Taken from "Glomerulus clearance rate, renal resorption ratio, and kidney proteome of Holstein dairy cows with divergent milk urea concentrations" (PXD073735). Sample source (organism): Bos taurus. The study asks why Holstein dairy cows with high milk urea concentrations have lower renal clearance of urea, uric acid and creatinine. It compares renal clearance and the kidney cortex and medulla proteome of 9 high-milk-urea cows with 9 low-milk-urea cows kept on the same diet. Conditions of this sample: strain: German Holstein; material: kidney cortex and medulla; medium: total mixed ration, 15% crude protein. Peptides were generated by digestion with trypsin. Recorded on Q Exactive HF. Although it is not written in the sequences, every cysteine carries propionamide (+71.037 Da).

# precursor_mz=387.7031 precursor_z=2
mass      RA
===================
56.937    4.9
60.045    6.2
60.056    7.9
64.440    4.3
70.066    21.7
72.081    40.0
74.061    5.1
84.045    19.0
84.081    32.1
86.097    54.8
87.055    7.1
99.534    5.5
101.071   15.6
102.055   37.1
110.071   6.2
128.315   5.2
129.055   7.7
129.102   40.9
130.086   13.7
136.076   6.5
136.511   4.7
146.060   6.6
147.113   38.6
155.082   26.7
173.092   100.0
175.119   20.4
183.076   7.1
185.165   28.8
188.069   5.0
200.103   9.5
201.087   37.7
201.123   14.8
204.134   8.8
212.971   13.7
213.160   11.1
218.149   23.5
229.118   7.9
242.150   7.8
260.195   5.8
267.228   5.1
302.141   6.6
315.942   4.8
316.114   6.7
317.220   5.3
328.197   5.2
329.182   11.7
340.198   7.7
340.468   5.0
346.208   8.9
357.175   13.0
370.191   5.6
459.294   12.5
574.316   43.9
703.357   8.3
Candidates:
1. AEDIQAK (confidence 99%)
Mods: none
Error: -0.4 ppm
Matched intensity: 66%
Cleavages seen: 6 of 6
Source protein: Cytochrome c oxidase subunit 6B1 (COX6B1, P00429)
Protein positions: 2-8
Protein's organism: Bos taurus
Measured neutral mass: 773.392 Da
Ion assignments: 147.113 = y1 +K | 218.149 = y2 +A | 346.208 = y3 +Q | 459.294 = y4 +I | 574.316 = y5 +D | 703.357 = y6 +E | 201.087 = b2 +AE | 316.114 = b3 +D | 129.102 = y1-H2O | 130.086 = y1-NH3 | 201.123 = y2-NH3 | 328.197 = y3-H2O | 329.182 = y3-NH3 | 183.076 = b2-H2O | 173.092 = a2 | 200.103 = int(QA) | 229.118 = int(DI) | 242.150 = int(IQ) | 357.175 = int(DIQ) | 84.045 = immonium E-H2O | 84.081 = immonium K-NH3 | 86.097 = immonium L/I | 101.071 = immonium Q | 102.055 = immonium E